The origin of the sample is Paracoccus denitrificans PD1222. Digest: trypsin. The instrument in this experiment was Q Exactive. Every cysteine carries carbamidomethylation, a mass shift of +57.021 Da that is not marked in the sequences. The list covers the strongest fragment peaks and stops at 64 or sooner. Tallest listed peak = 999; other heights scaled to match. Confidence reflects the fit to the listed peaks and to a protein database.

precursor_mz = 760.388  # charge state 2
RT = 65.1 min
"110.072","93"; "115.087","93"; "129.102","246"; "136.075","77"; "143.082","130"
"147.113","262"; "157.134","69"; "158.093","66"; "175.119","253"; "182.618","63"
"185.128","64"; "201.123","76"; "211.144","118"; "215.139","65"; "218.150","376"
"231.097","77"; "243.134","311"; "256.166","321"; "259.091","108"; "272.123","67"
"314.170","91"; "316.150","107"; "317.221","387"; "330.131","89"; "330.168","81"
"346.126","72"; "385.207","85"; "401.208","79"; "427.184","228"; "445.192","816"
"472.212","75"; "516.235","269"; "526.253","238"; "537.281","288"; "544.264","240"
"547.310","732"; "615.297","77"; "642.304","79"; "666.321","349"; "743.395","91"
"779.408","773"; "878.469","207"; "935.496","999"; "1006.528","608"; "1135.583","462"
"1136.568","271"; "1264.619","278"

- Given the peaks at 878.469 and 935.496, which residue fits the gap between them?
  The observed gap, 57.027, agrees with the residue mass of glycine (G), 57.021.

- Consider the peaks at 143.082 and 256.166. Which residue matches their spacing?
  That is a gap of 113.084, so it matches leucine or isoleucine (L/I) (residue mass 113.084).

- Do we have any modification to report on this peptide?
  No reportable modification.

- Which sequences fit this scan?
  AALEEAGVIEGYAAR 99%

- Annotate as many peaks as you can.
  - 115.087: a2
- 136.075: Imm-Y
- 143.082: b2
- 157.134: int. AL-CO
- 158.093: y1-NH3
- 175.119: y1
- 185.128: int. AL
- 215.139: int. LE-CO
- 231.097: int. EE-CO
- 243.134: int. LE
- 256.166: b3
- 259.091: int. EE
- 314.170: int. ALE
- 330.131: int. EEA
- 385.207: b4
- 537.281: y5
- 642.304: b7
- 666.321: y6
- 779.408: y7
- 878.469: y8
- 935.496: y9
- 1006.528: y10
- 1135.583: y11
- 1264.619: y12

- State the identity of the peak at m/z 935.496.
  You are looking at y9 at m/z 935.496, which corresponds to the last 9 residues (GVIEGYAAR), charge 1+.

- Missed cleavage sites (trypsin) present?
  Missed sites: 0.